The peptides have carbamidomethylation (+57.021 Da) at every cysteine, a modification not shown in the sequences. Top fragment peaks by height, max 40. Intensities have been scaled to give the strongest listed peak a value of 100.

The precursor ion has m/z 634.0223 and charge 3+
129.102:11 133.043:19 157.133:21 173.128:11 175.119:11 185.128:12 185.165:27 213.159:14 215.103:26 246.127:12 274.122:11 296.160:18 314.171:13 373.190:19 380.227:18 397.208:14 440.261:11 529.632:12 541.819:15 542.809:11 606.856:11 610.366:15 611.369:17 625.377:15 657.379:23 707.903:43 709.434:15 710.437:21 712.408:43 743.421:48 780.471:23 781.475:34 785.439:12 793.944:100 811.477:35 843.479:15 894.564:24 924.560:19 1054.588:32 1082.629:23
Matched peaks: 175.119 [y1] | 215.103 [b2] | 296.160 [b3-H2O] | 314.171 [b3] | 380.227 [y6^2] | 397.208 [b4-H2O] | 529.632 [y14^3] | 542.809 [y9^2] | 606.856 [y10^2] | 657.379 [y11^2] | 707.903 [y12^2] | 743.421 [y13^2] | 785.439 [y14-NH3^2] | 793.944 [y14^2] | 843.479 [y15^2]
Candidate: [Acetyl]-ATVTATTKVPEIRDVTR
Estimated probability: 0.99
PTMs: acetylation on the N-terminus | Formula: C81H142N24O28 | Calculated mass: 1899.0425 Da | Backbone bonds with an ion: 9 of 16 | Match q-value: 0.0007 | Protein: RuvB-like 2 (RUVBL2, Q9Y230) | Neutral mass: 1899.045 Da
Looks chimeric with: ALGTLVSHVTLR (2+, m/z 633.88): 185.128 [b2] | 625.377 [y5] | 712.408 [y6] | 811.477 [y7] | 924.560 [y8] | 1082.629 [y10]

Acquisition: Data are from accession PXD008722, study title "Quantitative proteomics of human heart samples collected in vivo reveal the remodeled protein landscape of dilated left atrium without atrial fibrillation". This sample is of Homo sapiens origin. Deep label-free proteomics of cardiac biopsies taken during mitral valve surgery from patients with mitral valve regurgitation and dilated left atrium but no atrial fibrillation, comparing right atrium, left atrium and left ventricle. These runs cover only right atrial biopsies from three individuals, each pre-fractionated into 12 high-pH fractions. Protease: trypsin. How were the spectra acquired? On Q Exactive, using HCD.